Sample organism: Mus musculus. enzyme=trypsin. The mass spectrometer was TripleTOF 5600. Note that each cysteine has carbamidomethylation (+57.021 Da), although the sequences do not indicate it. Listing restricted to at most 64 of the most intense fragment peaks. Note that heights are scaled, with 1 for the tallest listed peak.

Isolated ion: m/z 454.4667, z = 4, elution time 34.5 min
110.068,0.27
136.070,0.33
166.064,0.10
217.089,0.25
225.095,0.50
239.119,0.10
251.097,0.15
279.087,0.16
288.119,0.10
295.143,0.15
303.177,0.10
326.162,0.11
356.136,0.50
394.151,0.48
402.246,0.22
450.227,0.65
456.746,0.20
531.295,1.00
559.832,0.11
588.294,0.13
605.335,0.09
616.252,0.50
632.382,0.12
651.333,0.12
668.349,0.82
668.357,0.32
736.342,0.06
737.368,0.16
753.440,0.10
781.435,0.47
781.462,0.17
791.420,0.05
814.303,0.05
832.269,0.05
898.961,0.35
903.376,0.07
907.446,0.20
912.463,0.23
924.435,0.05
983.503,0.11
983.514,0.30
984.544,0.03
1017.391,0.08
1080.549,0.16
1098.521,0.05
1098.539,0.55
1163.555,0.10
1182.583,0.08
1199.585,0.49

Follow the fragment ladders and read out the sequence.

For precursor m/z 454.4667 and charge 4+: neutral mass 1813.838 Da.

Reading from the C-terminal end, the y series starts at water plus a proton (19.018):
y2 303.177: +284.159 = possibly Q + R
y3 402.246: +99.069 = V
y4 531.295: +129.049 = E
y5 668.349: +137.054 = H
y6 781.435: +113.086 = L/I
y7 912.463: +131.028 = M
y8 983.514: +71.051 = A
y9 1098.539: +115.025 = D
y10 1199.585: +101.046 = T
Taking the last y ion from MH+ leaves 615.26 = a gap, not read here

b ions, from the N-terminus, starting at a proton (1.007):
b2 225.095: +224.088 = possibly H + S
b3 356.136: +131.041 = M
b5 616.252: +260.116 = possibly L/I + M(+15.99), or P + Y
b? 903.376: +287.124 = possibly M + R, or T + W

Result: [224.088]M[260.116]TDAMLHEV[284.159], incomplete where a mass is shown. I and L are not distinguished.

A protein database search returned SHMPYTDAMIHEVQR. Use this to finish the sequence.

SH accounts for the 224.088 gap (calc. 224.091).
PY accounts for the 260.116 gap (calc. 260.116).
QR accounts for the 284.159 gap (calc. 284.160).
Calculated mass 1813.824 Da; observed 1813.838 Da.

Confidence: 0.90
Other candidates: SHMPYTNAMIHEVQR at M+1 (0.05)
Identified fragments (best match): {"y2": 303.177, "y3": 402.246, "y4": 531.295, "y5": 668.349, "y6": 781.435, "y7": 912.463, "y7(2+)": 456.746, "y8": 983.514, "y9": 1098.539, "y10": 1199.585, "b2": 225.095, "b3": 356.136, "b5": 616.252, "b8": 903.376, "y5-17": 651.333, "y5-17(2+)": 326.162, "b7-18": 814.303, "internal-TDA": 288.119}